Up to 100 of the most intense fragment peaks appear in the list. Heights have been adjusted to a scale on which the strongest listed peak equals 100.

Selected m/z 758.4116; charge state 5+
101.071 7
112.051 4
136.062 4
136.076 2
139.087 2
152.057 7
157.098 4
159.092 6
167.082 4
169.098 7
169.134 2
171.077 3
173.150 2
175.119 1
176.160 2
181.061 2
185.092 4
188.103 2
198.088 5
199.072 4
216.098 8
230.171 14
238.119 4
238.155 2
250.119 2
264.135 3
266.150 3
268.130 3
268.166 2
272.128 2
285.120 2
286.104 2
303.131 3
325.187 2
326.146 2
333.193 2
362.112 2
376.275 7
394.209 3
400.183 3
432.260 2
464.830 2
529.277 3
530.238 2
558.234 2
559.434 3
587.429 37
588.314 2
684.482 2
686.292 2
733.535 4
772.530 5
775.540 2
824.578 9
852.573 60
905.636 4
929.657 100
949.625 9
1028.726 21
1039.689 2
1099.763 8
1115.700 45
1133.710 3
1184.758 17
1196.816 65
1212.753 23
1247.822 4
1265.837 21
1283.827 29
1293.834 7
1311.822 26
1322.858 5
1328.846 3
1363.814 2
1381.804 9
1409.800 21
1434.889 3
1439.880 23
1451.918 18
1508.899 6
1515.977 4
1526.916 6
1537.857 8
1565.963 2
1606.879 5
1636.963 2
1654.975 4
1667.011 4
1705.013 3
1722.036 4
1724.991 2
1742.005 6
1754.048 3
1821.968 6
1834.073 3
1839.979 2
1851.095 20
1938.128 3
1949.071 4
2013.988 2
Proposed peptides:
1. [TMT6plex]-K[TMT6plex]PPAPPS[Phospho]PVQSQSPSTNWS[Phospho]PAVPVK[TMT6plex]K[TMT6plex], secure
Molecular formula: C155[13C]16H277N37[15N]4O50P2
Calculated mass: 3787.0286 Da
Precursor mass error: -1.9 ppm
Explained intensity: 79%
Source protein: Serine/arginine repetitive matrix protein 1 (SRRM1, Q8IYB3)
Location: 763-788
Protein's organism: Homo sapiens
Neutral mass: 3787.022 Da
Annotated peaks: 101.071 imm Q | 157.098 int SP-CO | 159.092 imm W | 167.082 int SP-H2O | 169.098 int PA | 185.092 int SP | 188.103 int QS-CO | 198.088 int QS-H2O | 216.098 int QS | 230.171 cleaved tag | 266.150 int PPA | 268.166 int PAV | 285.120 int SQS-H2O | 303.131 int SQS | 325.187 int PVQ | 362.112 int PPS[Phospho] | 376.275 y1 | 400.183 int SQSP | 558.234 int PPS[Phospho]PV | 559.434 a1 | 587.429 b1 | 684.482 b2 | 686.292 int PPS[Phospho]PVQ | 733.535 y2 | 824.578 a4 | 852.573 b4 | 929.657 y4 | 949.625 b5 | 1028.726 y5 | 1099.763 y6 | 1115.700 b7-H3PO4 | 1196.816 y7 | 1212.753 b8-H3PO4 | 1265.837 y8-H3PO4 | 1311.822 b9-H3PO4 | 1363.814 y8 | 1381.804 a9 | 1409.800 b9 | 1439.880 b10-H3PO4 | 1451.918 y9-H3PO4 | 1526.916 b11-H3PO4 | 1537.857 b10 | 1565.963 y10-H3PO4 | 1606.879 b11-H2O | 1654.975 b12-H3PO4 | 1667.011 y11-H3PO4 | 1742.005 b13-H3PO4 | 1754.048 y12-H3PO4 | 1821.968 b13-H2O | 1839.979 b13 | 1851.095 y13-H3PO4 | 1938.128 y14-H3PO4 | 1949.071 y13

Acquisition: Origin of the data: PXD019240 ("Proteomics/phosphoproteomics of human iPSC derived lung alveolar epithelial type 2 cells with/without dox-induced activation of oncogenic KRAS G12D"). The biological source of the sample is Homo sapiens. The sample: strain: iPSC line with NKX2-1 GFP and SFTPC tdTomato reporters; material: iPSC-derived alveolar epithelial type 2 cells; genotype: doxycycline-inducible KRAS G12D in AAVS1; extract: phosphopeptide enrichment; tmt mix: doxycycline vs vehicle. The digesting enzyme was trypsin. Data acquired on Q Exactive HF-X. Note that fragments of known charge are reported as if singly charged.